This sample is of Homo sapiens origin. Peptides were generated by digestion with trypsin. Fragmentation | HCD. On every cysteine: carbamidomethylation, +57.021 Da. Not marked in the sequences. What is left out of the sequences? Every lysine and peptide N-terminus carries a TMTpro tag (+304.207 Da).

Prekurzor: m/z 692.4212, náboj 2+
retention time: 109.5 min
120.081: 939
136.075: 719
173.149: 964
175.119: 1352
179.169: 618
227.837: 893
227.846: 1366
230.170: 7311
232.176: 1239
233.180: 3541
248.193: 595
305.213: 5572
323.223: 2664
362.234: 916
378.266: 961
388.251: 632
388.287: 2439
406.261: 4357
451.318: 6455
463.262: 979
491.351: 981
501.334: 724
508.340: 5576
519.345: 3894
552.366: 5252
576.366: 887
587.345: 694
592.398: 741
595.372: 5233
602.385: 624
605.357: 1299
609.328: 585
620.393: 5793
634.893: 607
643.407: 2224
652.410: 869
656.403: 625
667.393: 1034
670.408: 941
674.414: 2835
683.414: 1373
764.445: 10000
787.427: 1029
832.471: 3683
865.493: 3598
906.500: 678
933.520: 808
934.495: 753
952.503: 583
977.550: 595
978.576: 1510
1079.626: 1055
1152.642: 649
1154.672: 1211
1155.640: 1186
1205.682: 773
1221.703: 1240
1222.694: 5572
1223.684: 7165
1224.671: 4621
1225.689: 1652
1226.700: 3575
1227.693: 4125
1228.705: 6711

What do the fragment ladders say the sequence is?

For the precursor at m/z 692.4212 in charge state 2+, the neutral mass is 1382.828 Da.

y series, reading in from the C-terminus, initial value water plus a proton (19.018):
y1 451.318: +432.300 = K(+304.21)
y2 552.366: +101.048 = T
y3 667.393: +115.027 = D
y4 764.445: +97.052 = P
y5 865.493: +101.048 = T
y6 978.576: +113.083 = L/I
Step from the final y ion to the whole peptide (MH+): 405.26 = T with the terminal +304.21

b-ion series, N-terminus onward, starting at 1.007 (a proton):
b1 406.261: +405.254 = T with the terminal +304.21
b2 519.345: +113.084 = L/I
b3 620.393: +101.048 = T
b5 832.471: +212.078 = possibly D + P
b6 933.520: +101.049 = T
From the last b ion up to MH+ less water: 432.30 = K(+304.21)

Calculated mass 1382.827 Da; matched peptide TITPDTK. These steps cannot tell L from I.

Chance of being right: 99%
What each peak is:
451.318 → y1+
552.366 → y2+
667.393 → y3+
764.445 → y4+
865.493 → y5+
978.576 → y6+
406.261 → b1+
519.345 → b2+
620.393 → b3+
832.471 → b5+
933.520 → b6+
501.334 → b2-H2O+
602.385 → b3-H2O+
378.266 → a1+
491.351 → a2+
592.398 → a3+
683.414 → precursor-H2O++
305.213 → tag ion